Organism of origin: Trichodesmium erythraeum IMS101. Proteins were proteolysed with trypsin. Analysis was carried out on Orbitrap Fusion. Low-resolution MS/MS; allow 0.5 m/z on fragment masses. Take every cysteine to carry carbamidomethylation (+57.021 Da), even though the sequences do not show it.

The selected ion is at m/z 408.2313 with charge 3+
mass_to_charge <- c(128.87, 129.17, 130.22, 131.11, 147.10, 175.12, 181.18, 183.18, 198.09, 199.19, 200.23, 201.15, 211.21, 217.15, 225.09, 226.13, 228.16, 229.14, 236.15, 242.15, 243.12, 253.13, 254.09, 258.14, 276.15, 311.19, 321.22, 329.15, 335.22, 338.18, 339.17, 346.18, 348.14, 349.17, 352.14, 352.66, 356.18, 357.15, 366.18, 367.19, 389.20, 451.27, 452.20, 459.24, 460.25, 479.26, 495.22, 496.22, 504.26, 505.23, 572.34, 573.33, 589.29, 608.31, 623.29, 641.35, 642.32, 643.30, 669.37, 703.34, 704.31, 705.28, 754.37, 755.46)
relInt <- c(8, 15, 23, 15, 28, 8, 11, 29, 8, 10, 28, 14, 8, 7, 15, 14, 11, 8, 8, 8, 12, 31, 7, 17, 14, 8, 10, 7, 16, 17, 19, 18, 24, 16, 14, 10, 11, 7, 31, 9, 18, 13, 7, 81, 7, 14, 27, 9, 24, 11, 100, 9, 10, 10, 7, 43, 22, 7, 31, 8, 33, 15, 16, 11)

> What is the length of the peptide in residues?
Peptide length = 10 residues.

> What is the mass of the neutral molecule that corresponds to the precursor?
Take the m/z, subtract 1.00728, multiply what remains by 3, and you get 1221.672 Da.

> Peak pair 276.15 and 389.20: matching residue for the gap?
A gap of 113.05 fits leucine or isoleucine (L/I), residue mass 113.08.

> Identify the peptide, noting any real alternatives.
IQNLIHDLEK, 99%

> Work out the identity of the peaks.
147.10 is y1 | 276.15 is y2 | 389.20 is y3 | 504.26 is y4 | 253.13 is y4(2+) | 641.35 is y5 | 321.22 is y5(2+) | 754.37 is y6 | 242.15 is b2 | 356.18 is b3 | 258.14 is y2-H2O | 623.29 is y5-H2O | 225.09 is b2-NH3 | 338.18 is b3-H2O | 339.17 is b3-NH3 | 451.27 is b4-H2O | 642.32 is y5+i